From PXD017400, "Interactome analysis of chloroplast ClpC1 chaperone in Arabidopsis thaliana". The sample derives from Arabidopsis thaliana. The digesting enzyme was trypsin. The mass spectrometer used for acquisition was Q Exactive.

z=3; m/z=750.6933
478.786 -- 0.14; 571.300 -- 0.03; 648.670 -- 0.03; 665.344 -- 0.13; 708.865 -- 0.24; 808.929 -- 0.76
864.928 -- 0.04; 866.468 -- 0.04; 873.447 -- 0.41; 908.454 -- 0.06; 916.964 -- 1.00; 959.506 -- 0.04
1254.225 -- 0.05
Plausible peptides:
  SDSQSELSSGNSDALAIEQRR, probability 90%
Modified residues: none | Calculated monoisotopic mass: 2249.0520 Da | Explained intensity: 94% | Order not fixed by the main ion series: S1-Q4, L7-S8, G10-D13, A14-R21
Fragment matches: y8 2+ = 478.786, y4-NH3 = 571.300, y12 2+ = 665.344, y13 2+ = 708.865, y15 2+ = 808.929, y16-NH3 2+ = 864.928, y16 2+ = 873.447, y17-NH3 2+ = 908.454, y17 2+ = 916.964